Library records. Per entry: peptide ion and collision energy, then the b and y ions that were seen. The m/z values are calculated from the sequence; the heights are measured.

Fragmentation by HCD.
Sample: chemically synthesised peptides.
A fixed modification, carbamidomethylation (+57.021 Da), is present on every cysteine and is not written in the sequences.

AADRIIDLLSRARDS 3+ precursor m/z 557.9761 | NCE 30
m=106.0499 i=12 [y1]
m=143.0815 i=18 [b2]
m=221.0768 i=5 [y2]
m=258.1085 i=5 [b3]
m=346.1777 i=9 [y6^2+]
m=378.2060 i=19 [b7^2+]
m=402.7198 i=5 [y7^2+]
m=414.2096 i=21 [b4]
m=434.7480 i=12 [b8^2+]
m=448.2150 i=22 [y4]
m=459.2618 i=1000 [y8^2+]
m=491.2900 i=15 [b9^2+]
m=516.7753 i=15 [y9^2+]
m=527.2936 i=12 [b5]
m=573.3173 i=40 [y10^2+]
m=612.8566 i=10 [b11^2+]
m=629.8593 i=57 [y11^2+]
m=640.3777 i=9 [b6]
m=648.3751 i=6 [b12^2+]
m=755.4046 i=388 [b7]
m=868.4887 i=53 [b8]
m=981.5728 i=4 [b9]

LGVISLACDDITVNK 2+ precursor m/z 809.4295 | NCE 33
m=147.1128 i=316 [y1]
m=171.1128 i=287 [b2]
m=261.1557 i=414 [y2]
m=270.1812 i=1000 [b3]
m=360.2242 i=177 [y3]
m=461.2718 i=394 [y4]
m=470.2973 i=90 [b5]
m=574.3559 i=155 [y5]
m=689.3828 i=123 [y6]
m=804.4098 i=163 [y7]
m=929.4761 i=121 [b9]
m=964.4404 i=404 [y8]
m=1035.4775 i=584 [y9]
m=1148.5616 i=255 [y10]
m=1235.5936 i=603 [y11]
m=1348.6777 i=116 [y12]

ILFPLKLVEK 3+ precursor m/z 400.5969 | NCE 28
m=147.1128 i=78 [y1]
m=227.1754 i=113 [b2]
m=244.6576 i=3 [y4^2+]
m=276.1554 i=34 [y2]
m=308.7050 i=6 [y5^2+]
m=365.2471 i=18 [y6^2+]
m=374.2438 i=8 [b3]
m=375.2238 i=43 [y3]
m=413.7735 i=1000 [y7^2+]
m=471.2966 i=10 [b4]
m=487.3077 i=453 [y8^2+]
m=488.3079 i=145 [y4]
m=543.8497 i=60 [y9^2+]
m=584.3807 i=5 [b5]
m=616.4028 i=157 [y5]
m=712.4756 i=9 [b6]
m=729.4869 i=162 [y6]
m=825.5597 i=3 [b7]
m=826.5397 i=501 [y7]
m=973.6081 i=11 [y8]

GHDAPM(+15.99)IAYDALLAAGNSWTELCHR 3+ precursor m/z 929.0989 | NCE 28
m=175.1190 i=357 [y1]
m=195.0876 i=790 [b2]
m=310.1146 i=695 [b3]
m=312.1779 i=236 [y2]
m=381.1517 i=1000 [b4]
m=472.2085 i=326 [y3]
m=544.2293 i=145 [b10^2+]
m=544.7507 i=177 [y8^2+]
m=579.7479 i=412 [b11^2+]
m=585.2926 i=105 [y4]
m=601.7722 i=162 [y9^2+]
m=625.2399 i=84 [b6]
m=636.2899 i=496 [b12^2+]
m=665.8015 i=151 [y11^2+]
m=692.8319 i=212 [b13^2+]
m=701.3201 i=138 [y12^2+]
m=714.3351 i=175 [y5]
m=728.3505 i=171 [b14^2+]
m=738.3239 i=149 [b7]
m=757.8621 i=175 [y13^2+]
m=815.3829 i=429 [y6]
m=1001.4622 i=268 [y7]
m=1088.4941 i=313 [y8]
m=1158.4884 i=334 [b11]
m=1202.5371 i=186 [y9]
m=1203.0725 i=308 [y21^2+]
m=1259.5586 i=782 [y10]
m=1271.5725 i=286 [b12]
m=1330.5957 i=500 [y11]
m=1384.6566 i=109 [b13]
m=1401.6328 i=422 [y12]
m=1514.7169 i=173 [y13]

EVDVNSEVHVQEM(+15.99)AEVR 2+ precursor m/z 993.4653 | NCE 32
m=175.1190 i=400 [y1]
m=229.1183 i=217 [b2]
m=274.1874 i=740 [y2]
m=344.1452 i=638 [b3]
m=403.2299 i=147 [y3]
m=443.2137 i=242 [b4]
m=474.2671 i=156 [y4]
m=557.7691 i=265 [y9^2+]
m=607.3033 i=99 [y10^2+]
m=621.3025 i=146 [y5]
m=644.2886 i=126 [b6]
m=715.3406 i=196 [y12^2+]
m=750.3451 i=223 [y6]
m=772.3621 i=261 [y13^2+]
m=773.3312 i=269 [b7]
m=821.8963 i=185 [y14^2+]
m=872.3996 i=113 [b8]
m=878.4036 i=806 [y7]
m=879.4098 i=480 [y15^2+]
m=977.4720 i=639 [y8]
m=1009.4585 i=488 [b9]
m=1108.5270 i=381 [b10]
m=1114.5310 i=1000 [y9]
m=1213.5994 i=361 [y10]
m=1236.5854 i=154 [b11]
m=1342.6420 i=149 [y11]
m=1429.6740 i=231 [y12]
m=1543.7169 i=169 [y13]

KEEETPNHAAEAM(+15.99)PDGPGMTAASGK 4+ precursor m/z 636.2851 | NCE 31
m=147.1128 i=57 [y1]
m=204.1343 i=80 [y2]
m=258.1448 i=25 [b2]
m=291.1663 i=136 [y3]
m=362.2034 i=118 [y4]
m=387.1874 i=20 [b3]
m=410.2051 i=346 [y9^2+]
m=433.2405 i=166 [y5]
m=438.7158 i=70 [y10^2+]
m=483.2198 i=101 [b8^2+]
m=485.5454 i=18 [b13^3+]
m=496.2293 i=15 [y11^2+]
m=516.2300 i=27 [b4]
m=518.7383 i=115 [b9^2+]
m=534.2882 i=309 [y6]
m=544.7557 i=260 [y12^2+]
m=554.2569 i=198 [b10^2+]
m=572.2556 i=16 [y18^3+]
m=610.2700 i=59 [y19^3+]
m=617.2777 i=49 [b5]
m=618.2734 i=41 [y13^2+]
m=618.7782 i=562 [b11^2+]
m=654.2968 i=1000 [b12^2+]
m=665.3287 i=127 [y7]
m=719.3176 i=89 [y22^3+]
m=722.3502 i=257 [y8]
m=727.8145 i=648 [b13^2+]
m=789.3503 i=32 [y17^2+]
m=819.4029 i=248 [y9]
m=828.3734 i=40 [b7]
m=833.8543 i=45 [b15^2+]
m=862.3651 i=71 [b16^2+]
m=876.4244 i=317 [y10]
m=939.4022 i=36 [b18^2+]
m=965.4323 i=39 [b8]
m=991.4513 i=42 [y11]
m=1036.4694 i=15 [b9]
m=1088.5040 i=150 [y12]
m=1107.5065 i=17 [b10]
m=1307.5862 i=17 [b12]
m=1454.6216 i=24 [b13]

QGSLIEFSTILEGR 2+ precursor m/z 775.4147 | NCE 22
m=175.1190 i=3 [y1]
m=186.0873 i=15 [b2]
m=232.1404 i=32 [y2]
m=273.1194 i=19 [b3]
m=361.1830 i=29 [y3]
m=386.2034 i=33 [b4]
m=474.2671 i=48 [y4]
m=499.2875 i=39 [b5]
m=582.8166 i=4 [y10^2+]
m=587.3511 i=16 [y5]
m=628.3301 i=22 [b6]
m=639.3586 i=2 [y11^2+]
m=682.8746 i=2 [y12^2+]
m=688.3988 i=24 [y6]
m=711.3854 i=2 [y13^2+]
m=775.4308 i=1000 [y7]
m=862.4305 i=6 [b8]
m=922.4993 i=89 [y8]
m=963.4782 i=3 [b9]
m=1051.5419 i=163 [y9]
m=1076.5623 i=6 [b10]
m=1164.6259 i=54 [y10]
m=1189.6464 i=6 [b11]
m=1277.7100 i=17 [y11]
m=1318.6890 i=8 [b12]
m=1364.7421 i=11 [y12]
m=1421.7634 i=3 [y13]

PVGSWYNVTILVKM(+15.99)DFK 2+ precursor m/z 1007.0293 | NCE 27
m=147.1128 i=249 [y1]
m=294.1812 i=456 [y2]
m=556.2436 i=221 [y4]
m=684.3385 i=560 [y5]
m=690.3246 i=278 [b6]
m=783.4069 i=203 [y6]
m=804.3675 i=191 [b7]
m=860.4424 i=281 [b15^2+]
m=896.4910 i=307 [y7]
m=903.4359 i=329 [b8]
m=908.9688 i=1000 [y15^2+]
m=933.9766 i=225 [b16^2+]
m=958.5029 i=195 [y16^2+]
m=1004.4836 i=156 [b9]
m=1110.6228 i=732 [y9]
m=1209.6912 i=258 [y10]
m=1230.6517 i=166 [b11]
m=1323.7341 i=340 [y11]
m=1329.7201 i=224 [b12]
m=1457.8151 i=157 [b13]
m=1486.7974 i=537 [y12]
m=1719.8774 i=185 [b15]

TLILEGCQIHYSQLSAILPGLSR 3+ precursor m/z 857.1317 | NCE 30
m=175.1190 i=59 [y1]
m=215.1390 i=898 [b2]
m=265.1583 i=36 [y5^2+]
m=328.2231 i=393 [b3]
m=432.2565 i=32 [y4]
m=529.3093 i=1000 [y5]
m=642.3933 i=410 [y6]
m=755.4774 i=314 [y7]
m=771.4254 i=52 [y14^2+]
m=826.5145 i=238 [y8]
m=913.5466 i=420 [y9]
m=972.0120 i=39 [y17^2+]
m=1000.5228 i=261 [y18^2+]
m=1026.6306 i=177 [y10]
m=1065.0441 i=260 [y19^2+]
m=1121.5861 i=407 [y20^2+]
m=1154.6892 i=93 [y11]
m=1178.1281 i=144 [y21^2+]
m=1241.7212 i=186 [y12]
m=1404.7845 i=164 [y13]
m=1541.8435 i=46 [y14]

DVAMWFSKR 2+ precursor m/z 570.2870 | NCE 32
m=175.1190 i=167 [y1]
m=215.1026 i=724 [b2]
m=286.1397 i=701 [b3]
m=303.2139 i=37 [y2]
m=362.2005 i=158 [y5^2+]
m=390.2459 i=169 [y3]
m=417.1802 i=81 [b4]
m=427.7207 i=211 [y6^2+]
m=463.2393 i=362 [y7^2+]
m=512.7735 i=68 [y8^2+]
m=537.3143 i=536 [y4]
m=603.2595 i=31 [b5]
m=723.3937 i=1000 [y5]
m=750.3279 i=9 [b6]
m=854.4341 i=517 [y6]
m=925.4713 i=788 [y7]

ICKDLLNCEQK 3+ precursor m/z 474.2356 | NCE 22
m=147.1128 i=28 [y1]
m=259.1256 i=4 [b4^2+]
m=274.1220 i=54 [b2]
m=275.1714 i=47 [y2]
m=282.6259 i=14 [y4^2+]
m=315.6676 i=23 [b5^2+]
m=339.6474 i=53 [y5^2+]
m=372.2097 i=95 [b6^2+]
m=396.1895 i=27 [y6^2+]
m=402.2169 i=4 [b3]
m=404.2140 i=26 [y3]
m=429.2311 i=26 [b7^2+]
m=509.2464 i=11 [b8^2+]
m=510.2449 i=4 [y8^2+]
m=517.2439 i=33 [b4]
m=564.2446 i=154 [y4]
m=573.7678 i=36 [b9^2+]
m=574.2924 i=256 [y9^2+]
m=630.3279 i=112 [b5]
m=637.7970 i=22 [b10^2+]
m=654.3077 i=1000 [y10^2+]
m=678.2875 i=344 [y5]
m=743.4120 i=45 [b6]
m=791.3716 i=27 [y6]
m=857.4550 i=10 [b7]
m=904.4557 i=14 [y7]
m=1019.4826 i=24 [y8]

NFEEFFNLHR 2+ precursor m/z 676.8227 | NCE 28
m=175.1190 i=381 [y1]
m=262.1186 i=974 [b2]
m=312.1779 i=417 [y2]
m=343.6903 i=17 [y5^2+]
m=391.1612 i=578 [b3]
m=417.2245 i=68 [y6^2+]
m=425.2619 i=217 [y3]
m=481.7458 i=73 [y7^2+]
m=520.2038 i=260 [b4]
m=539.3049 i=444 [y4]
m=546.2671 i=279 [y8^2+]
m=619.8013 i=342 [y9^2+]
m=667.2722 i=75 [b5]
m=686.3733 i=749 [y5]
m=814.3406 i=30 [b6]
m=833.4417 i=769 [y6]
m=928.3835 i=19 [b7]
m=962.4843 i=823 [y7]
m=1041.4677 i=31 [b8]
m=1091.5269 i=1000 [y8]
m=1178.5265 i=44 [b9]
m=1238.5953 i=19 [y9]

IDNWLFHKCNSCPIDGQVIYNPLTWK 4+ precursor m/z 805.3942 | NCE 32
m=147.1128 i=141 [y1]
m=229.1183 i=145 [b2]
m=322.6920 i=63 [y5^2+]
m=333.1921 i=227 [y2]
m=343.1612 i=156 [b3]
m=434.2398 i=344 [y3]
m=461.2451 i=39 [y7^2+]
m=529.2405 i=136 [b4]
m=547.3239 i=56 [y4]
m=634.2872 i=45 [b15^3+]
m=642.3246 i=62 [b5]
m=644.3766 i=938 [y5]
m=653.2943 i=69 [b16^3+]
m=729.0033 i=36 [b18^3+]
m=758.4196 i=585 [y6]
m=788.3452 i=172 [b12^2+]
m=836.8716 i=103 [b13^2+]
m=893.4136 i=224 [b14^2+]
m=921.4828 i=1000 [y7]
m=926.4519 i=70 [b7]
m=950.9271 i=241 [b15^2+]
m=979.4378 i=173 [b16^2+]
m=1034.5669 i=547 [y8]
m=1043.4672 i=390 [b17^2+]
m=1054.5469 i=52 [b8]
m=1093.0013 i=186 [b18^2+]
m=1133.6354 i=138 [y9]
m=1575.6831 i=62 [b12]